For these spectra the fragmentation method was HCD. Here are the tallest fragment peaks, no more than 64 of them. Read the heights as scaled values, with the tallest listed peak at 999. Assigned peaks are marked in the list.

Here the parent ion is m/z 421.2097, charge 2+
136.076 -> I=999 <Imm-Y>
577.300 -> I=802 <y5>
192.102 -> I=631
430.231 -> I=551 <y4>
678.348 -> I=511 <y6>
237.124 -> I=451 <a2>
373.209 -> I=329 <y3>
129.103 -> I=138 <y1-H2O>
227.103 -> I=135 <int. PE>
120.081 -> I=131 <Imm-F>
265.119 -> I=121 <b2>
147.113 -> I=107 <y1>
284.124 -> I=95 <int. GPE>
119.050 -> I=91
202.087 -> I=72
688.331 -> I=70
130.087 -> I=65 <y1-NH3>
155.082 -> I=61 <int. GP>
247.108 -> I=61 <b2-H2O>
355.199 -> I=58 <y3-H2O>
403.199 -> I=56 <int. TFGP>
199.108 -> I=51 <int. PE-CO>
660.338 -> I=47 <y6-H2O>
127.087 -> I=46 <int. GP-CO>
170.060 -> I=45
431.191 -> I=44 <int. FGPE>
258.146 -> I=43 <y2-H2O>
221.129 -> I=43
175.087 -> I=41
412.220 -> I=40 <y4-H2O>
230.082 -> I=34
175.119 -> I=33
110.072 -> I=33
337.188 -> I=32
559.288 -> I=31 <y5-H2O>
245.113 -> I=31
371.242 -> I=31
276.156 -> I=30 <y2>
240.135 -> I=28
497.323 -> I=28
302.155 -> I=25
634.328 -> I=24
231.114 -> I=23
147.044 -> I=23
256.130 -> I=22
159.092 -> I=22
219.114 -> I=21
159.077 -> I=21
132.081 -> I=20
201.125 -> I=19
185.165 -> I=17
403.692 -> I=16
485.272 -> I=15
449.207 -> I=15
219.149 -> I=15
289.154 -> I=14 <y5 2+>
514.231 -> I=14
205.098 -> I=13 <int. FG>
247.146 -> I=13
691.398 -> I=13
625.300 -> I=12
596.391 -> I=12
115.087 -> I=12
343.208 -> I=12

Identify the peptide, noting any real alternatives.
YTFGPEK
Estimated confidence: 0.99

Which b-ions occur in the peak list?
b2.

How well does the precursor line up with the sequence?
With a calculated m/z of 421.2082, the error comes to +3.7 ppm.

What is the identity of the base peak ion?
Ion: Imm-Y. m/z: 136.076. Corresponds to the immonium ion of tyrosine.

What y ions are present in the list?
y1, y2, y3, y4, y5 and y6.